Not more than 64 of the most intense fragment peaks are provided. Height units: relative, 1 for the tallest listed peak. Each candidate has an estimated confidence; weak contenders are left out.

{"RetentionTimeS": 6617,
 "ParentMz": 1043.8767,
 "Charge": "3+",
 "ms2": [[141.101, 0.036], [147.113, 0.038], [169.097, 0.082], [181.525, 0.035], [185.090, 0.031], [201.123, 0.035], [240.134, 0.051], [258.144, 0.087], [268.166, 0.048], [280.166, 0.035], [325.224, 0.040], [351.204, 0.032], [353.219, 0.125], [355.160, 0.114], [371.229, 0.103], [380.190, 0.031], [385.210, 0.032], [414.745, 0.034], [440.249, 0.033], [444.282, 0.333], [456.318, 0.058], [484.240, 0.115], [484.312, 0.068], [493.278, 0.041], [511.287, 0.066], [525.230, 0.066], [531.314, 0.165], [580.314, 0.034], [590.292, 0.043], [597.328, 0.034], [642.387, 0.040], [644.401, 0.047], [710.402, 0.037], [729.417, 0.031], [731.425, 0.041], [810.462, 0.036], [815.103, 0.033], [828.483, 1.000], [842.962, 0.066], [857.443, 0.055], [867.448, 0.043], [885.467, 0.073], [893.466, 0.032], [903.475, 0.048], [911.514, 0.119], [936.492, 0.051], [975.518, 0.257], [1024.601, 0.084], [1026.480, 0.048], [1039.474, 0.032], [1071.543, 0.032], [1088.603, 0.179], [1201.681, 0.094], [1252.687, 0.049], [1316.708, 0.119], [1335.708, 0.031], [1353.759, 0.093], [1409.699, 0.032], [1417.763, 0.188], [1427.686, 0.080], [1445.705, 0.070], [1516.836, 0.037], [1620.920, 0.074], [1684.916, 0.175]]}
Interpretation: GLSLISASSSPAADSTPAVTDLLM[Oxidation]PSLSPSLK 99%
Elemental formula: C135H229N33O49S
Monoisotopic mass: 3128.6163 Da
Error: -2.6 ppm
Backbone bonds with an ion: 19 of 31
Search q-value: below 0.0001
Protein match: Dihydrolipoamide acetyltransferase component of pyruvate dehydrogenase complex (PDHE2, S8GMY7)
Taxon: Toxoplasma gondii
Neutral mass: 3128.608 Da
Order taken from the database: G1-S3, S6-A7, P11-T16, P17-A18, P29-L31
Peak annotations: int(PA-CO) (141.101), y1 (147.113), int(PA) (169.097), int(SP) (185.090), int(LS) (201.123), b3-H2O (240.134), b3 (258.144), int(PAV) (268.166), b4-H2O (353.219), int(PAAD) (355.160), b4 (371.229), int(PSLS) (385.210), y8++ (414.745), y4 (444.282), a5 (456.318), int(PAVTD) (484.240), b5 (484.312), y5 (531.314), int(PAVTDL) (597.328), b7 (642.387), y6 (644.401), b8 (729.417), y7 (731.425), y8-H2O (810.462), y8 (828.483), y16++ (842.962), b10-H2O (885.467), b10 (903.475), y9-CH4SO (911.514), y9 (975.518), y10-CH4SO (1024.601), y10 (1088.603), y11 (1201.681), y12 (1316.708), y13-CH4SO (1353.759), y13 (1417.763), b16-H2O (1427.686), b16 (1445.705), y14 (1516.836), y16-CH4SO (1620.920), y16 (1684.916)

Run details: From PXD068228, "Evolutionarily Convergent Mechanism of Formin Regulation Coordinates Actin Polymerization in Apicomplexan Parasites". The biological source of the sample is Toxoplasma gondii ME49. Recorded for this sample: strain: ME49; extract: in-gel tryptic digest. The proteins had been digested by trypsin. The instrument used was Orbitrap Eclipse.